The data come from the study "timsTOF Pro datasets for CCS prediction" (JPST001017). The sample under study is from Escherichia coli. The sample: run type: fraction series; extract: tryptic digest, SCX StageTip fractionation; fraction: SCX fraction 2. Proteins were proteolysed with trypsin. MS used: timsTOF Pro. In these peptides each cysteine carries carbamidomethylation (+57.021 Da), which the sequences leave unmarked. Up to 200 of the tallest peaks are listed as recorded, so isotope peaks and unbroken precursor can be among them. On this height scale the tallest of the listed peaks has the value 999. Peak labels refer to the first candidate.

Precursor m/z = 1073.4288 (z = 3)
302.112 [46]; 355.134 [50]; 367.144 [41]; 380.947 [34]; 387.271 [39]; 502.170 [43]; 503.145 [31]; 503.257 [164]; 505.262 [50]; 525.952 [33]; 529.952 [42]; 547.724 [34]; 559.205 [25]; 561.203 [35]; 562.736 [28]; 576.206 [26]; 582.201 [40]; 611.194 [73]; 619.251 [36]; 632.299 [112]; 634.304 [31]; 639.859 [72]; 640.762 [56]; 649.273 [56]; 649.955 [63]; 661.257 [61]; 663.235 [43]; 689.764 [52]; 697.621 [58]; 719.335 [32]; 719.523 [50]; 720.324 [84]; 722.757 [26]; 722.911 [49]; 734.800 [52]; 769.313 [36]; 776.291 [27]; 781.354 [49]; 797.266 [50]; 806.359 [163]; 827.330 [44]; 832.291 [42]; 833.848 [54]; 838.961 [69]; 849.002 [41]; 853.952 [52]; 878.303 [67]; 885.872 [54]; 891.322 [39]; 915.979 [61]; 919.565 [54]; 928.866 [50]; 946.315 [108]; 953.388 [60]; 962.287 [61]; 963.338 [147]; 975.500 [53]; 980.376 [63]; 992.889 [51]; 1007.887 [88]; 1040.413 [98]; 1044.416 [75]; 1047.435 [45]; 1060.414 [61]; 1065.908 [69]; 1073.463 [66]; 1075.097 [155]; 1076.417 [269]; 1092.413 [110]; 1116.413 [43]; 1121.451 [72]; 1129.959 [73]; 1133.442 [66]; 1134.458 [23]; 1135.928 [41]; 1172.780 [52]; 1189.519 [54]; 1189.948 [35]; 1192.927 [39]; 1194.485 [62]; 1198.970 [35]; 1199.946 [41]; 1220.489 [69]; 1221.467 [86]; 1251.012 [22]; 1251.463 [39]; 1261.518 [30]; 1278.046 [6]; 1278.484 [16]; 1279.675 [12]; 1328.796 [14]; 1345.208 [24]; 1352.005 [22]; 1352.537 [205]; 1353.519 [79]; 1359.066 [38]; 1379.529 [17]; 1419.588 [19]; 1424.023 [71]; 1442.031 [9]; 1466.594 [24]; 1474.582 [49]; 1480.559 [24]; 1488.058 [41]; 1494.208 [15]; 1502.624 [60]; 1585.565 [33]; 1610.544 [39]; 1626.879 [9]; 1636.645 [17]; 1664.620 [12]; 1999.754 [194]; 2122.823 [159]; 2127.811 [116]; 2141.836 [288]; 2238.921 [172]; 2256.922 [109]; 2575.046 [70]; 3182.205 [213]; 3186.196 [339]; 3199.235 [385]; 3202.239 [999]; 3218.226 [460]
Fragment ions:
- y(4), 503.257
- b(6), 559.205
- y(10)(2+), 562.736
- y(5), 632.299
- y(6), 719.335
- y(15)(2+), 769.313
- y(7), 806.359
- b(9), 832.291
- y(17)-H2O(2+), 891.322
- y(18)(2+), 928.866
- b(10)-NH3, 946.315
- y(8), 953.388
- b(10), 963.338
- y(20)(2+), 1007.887
- b(11), 1076.417
- b(12)-NH3, 1116.413
- b(12), 1133.442
- y(11)-H2O, 1220.489
- y(11)-NH3, 1221.467
- b(14), 1261.518
- y(12)-NH3, 1278.484
- y(13), 1352.537
- y(28)(2+), 1359.066
- b(16), 1419.588
- y(14), 1466.594
- b(18)-NH3, 1664.620
- y(23)-NH3, 2238.921
- parent, 3218.226
Interpretation: NASNDGSEGMLGAGTGM[+15.9949]DANGGNGNM[+15.9949]SSEEQAR
Probability: 90%
Not ruled out: -
PTMs: oxidation on M17 and oxidation on M26 | Molecular formula: C119H192N42O57S3 | Monoisotopic mass: 3217.2579 Da | Precursor mass error: +2.1 ppm | Share of listed intensity explained: 27% | Cleavages seen: 19 of 32 | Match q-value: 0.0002 | Protein: Peptidoglycan-associated lipoprotein (pal, P0A913) | Order not shown by the fragments: N1-D5, S7-G9, M17-D18, G21-N23, G24-N25, E30-R33